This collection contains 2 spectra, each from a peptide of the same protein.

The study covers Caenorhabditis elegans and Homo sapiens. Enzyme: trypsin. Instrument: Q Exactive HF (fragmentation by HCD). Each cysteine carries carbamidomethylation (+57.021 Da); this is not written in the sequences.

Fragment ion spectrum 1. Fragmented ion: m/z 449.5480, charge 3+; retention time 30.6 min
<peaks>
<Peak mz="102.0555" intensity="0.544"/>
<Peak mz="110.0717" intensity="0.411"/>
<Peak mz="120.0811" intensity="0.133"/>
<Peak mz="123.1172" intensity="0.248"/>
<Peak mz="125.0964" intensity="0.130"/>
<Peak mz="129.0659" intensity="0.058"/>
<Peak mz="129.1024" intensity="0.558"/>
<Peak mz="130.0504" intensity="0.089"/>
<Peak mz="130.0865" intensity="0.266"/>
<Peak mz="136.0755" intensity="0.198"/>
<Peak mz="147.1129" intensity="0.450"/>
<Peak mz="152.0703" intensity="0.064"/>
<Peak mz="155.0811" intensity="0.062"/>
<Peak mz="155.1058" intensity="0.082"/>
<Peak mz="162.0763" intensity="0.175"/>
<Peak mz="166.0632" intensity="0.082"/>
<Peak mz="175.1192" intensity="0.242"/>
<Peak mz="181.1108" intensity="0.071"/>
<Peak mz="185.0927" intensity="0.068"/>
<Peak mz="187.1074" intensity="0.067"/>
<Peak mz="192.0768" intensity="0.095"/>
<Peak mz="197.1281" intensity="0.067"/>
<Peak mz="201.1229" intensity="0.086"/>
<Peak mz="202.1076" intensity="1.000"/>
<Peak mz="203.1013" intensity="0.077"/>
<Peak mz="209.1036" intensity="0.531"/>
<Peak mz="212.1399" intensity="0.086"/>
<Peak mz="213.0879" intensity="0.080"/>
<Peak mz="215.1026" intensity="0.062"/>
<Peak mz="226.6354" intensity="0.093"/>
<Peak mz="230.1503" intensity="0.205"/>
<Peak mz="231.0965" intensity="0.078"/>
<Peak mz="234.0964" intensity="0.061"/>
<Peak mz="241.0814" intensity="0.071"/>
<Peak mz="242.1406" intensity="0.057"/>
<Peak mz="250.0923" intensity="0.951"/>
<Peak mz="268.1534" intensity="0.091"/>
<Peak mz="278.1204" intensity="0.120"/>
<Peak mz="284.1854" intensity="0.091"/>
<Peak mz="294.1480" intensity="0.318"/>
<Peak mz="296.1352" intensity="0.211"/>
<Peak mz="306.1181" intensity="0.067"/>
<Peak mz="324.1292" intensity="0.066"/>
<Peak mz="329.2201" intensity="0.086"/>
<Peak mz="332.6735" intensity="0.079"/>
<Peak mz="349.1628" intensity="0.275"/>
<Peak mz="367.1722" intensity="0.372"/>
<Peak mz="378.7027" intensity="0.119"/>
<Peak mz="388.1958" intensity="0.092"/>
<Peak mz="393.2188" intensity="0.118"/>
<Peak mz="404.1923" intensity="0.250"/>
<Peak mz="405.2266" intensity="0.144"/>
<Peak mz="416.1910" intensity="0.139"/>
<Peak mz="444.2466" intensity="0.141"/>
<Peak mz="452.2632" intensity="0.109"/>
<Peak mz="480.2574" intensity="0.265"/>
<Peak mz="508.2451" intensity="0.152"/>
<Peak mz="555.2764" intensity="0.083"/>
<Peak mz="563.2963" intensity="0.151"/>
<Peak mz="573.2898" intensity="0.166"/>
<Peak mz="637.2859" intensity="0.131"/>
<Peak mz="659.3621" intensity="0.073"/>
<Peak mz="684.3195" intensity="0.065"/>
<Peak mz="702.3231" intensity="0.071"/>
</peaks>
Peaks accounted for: {"147.1129": "y1", "294.1480": "y2", "393.2188": "y3", "508.2451": "y4", "637.2859": "y5", "209.1036": "b2", "296.1352": "b3", "367.1722": "b4", "480.2574": "b5", "129.1024": "y1-H2O", "130.0865": "y1-NH3", "230.1503": "y2-CH4SO", "329.2201": "y3-CH4SO", "444.2466": "y4-CH4SO", "573.2898": "y5-CH4SO", "349.1628": "b4-H2O", "563.2963": "b6-H2O", "181.1108": "a2", "452.2632": "a5", "102.0555": "E immonium", "110.0717": "H immonium"}
Proposed peptide: AHSALTEEDVM(+15.99)K
P(correct): 99%

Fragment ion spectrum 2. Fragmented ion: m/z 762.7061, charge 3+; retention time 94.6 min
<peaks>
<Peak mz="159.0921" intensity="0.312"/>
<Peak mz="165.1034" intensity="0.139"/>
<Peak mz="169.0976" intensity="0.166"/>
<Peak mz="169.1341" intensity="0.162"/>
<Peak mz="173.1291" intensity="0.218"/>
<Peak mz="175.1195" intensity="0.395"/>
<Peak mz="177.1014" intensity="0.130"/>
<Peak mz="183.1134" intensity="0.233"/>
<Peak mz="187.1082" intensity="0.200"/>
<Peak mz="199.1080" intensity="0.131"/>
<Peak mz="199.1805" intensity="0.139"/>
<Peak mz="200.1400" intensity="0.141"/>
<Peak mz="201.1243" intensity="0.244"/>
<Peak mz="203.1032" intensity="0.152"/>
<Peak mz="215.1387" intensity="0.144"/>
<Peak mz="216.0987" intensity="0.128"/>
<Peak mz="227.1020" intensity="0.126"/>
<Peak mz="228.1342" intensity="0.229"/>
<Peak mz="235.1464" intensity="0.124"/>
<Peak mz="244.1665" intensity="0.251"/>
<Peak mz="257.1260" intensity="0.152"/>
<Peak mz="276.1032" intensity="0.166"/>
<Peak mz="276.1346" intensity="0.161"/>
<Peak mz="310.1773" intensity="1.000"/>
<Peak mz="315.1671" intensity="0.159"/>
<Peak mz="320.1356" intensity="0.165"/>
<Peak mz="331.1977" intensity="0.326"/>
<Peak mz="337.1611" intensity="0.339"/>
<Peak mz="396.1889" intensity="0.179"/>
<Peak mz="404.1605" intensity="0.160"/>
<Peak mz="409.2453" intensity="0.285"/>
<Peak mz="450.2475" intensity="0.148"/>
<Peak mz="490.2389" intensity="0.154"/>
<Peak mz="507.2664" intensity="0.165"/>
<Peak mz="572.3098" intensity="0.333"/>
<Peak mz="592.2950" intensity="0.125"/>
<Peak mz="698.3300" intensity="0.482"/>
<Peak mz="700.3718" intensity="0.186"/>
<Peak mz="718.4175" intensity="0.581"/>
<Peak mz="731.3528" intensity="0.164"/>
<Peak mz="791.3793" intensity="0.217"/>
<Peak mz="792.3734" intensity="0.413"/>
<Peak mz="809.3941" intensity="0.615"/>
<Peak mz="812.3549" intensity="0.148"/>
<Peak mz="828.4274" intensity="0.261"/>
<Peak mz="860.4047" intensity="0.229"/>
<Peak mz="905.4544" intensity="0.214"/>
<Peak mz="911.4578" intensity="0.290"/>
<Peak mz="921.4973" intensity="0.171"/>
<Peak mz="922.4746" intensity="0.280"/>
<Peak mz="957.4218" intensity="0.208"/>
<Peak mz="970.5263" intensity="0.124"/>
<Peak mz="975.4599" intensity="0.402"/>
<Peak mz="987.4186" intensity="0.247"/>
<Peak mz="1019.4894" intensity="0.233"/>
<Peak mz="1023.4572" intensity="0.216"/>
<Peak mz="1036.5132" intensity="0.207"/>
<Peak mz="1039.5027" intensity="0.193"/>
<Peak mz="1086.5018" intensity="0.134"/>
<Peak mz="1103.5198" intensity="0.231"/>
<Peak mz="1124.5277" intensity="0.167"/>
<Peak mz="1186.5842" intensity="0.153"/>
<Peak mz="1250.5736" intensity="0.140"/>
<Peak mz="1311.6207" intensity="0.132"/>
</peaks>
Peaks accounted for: {"310.1773": "y2", "409.2453": "y3", "572.3098": "y4", "700.3718": "y5", "828.4274": "y6", "975.4599": "y7", "1103.5198": "y8", "1250.5736": "y9", "337.1611": "b3", "450.2475": "b4", "507.2664": "b5", "809.3941": "b8", "922.4746": "b9", "1036.5132": "b10", "592.2950": "b11^2", "1311.6207": "b12", "911.4578": "y7-CH4SO", "1086.5018": "y8-NH3", "1186.5842": "y9-CH4SO", "320.1356": "b3-NH3", "490.2389": "b5-NH3", "791.3793": "b8-H2O", "792.3734": "b8-NH3", "396.1889": "b8-H2O^2", "905.4544": "b9-NH3", "1019.4894": "b10-NH3", "200.1400": "int NL-CO", "216.0987": "int TN", "228.1342": "int NL", "257.1260": "int QQ", "276.1032": "int QM(+15.99)", "276.1346": "int FQ", "404.1605": "int QM(+15.99)Q"}
Proposed peptide: QAHLGSTNLNFQM(+15.99)QQYVYK
P(correct): 99%

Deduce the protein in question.
Small ribosomal subunit protein uS2 (rps-0, P46769, Caenorhabditis elegans).

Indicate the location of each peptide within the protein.
AHSALTEEDVMK (6-17), QAHLGSTNLNFQMQQYVYK (22-40).

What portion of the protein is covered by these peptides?
Together they cover 31 out of 276 residues (11%).